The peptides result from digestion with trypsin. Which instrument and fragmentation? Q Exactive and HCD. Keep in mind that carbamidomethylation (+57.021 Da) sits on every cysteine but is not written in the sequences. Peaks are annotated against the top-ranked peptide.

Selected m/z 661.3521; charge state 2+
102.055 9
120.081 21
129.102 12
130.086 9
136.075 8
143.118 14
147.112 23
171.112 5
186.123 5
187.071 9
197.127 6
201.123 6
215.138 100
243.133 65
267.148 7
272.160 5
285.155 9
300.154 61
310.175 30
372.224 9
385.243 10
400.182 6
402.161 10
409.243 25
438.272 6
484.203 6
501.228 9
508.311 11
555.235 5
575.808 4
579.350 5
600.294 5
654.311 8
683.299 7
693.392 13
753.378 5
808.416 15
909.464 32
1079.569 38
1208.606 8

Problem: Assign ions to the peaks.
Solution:
147.112: y1+ +K
310.175: y2+ +Y
409.243: y3+ +V
508.311: y4+ +V
579.350: y5+ +A
693.392: y6+ +N
808.416: y7+ +D
909.464: y8+ +T
1079.569: y10+ +GL
1208.606: y11+ +E
243.133: b2+ +IE
300.154: b3+ +G
129.102: y1-H2O+
130.086: y1-NH3+
215.138: a2+
272.160: a3+
143.118: int(GL-CO)
171.112: int(GL)
187.071: int(EG)
285.155: int(NAV)
400.182: int(DNAV)
402.161: int(TDNA)
102.055: E immonium
136.075: Y immonium

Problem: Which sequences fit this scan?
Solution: IEGLTDNAVVYK
P(correct): 99%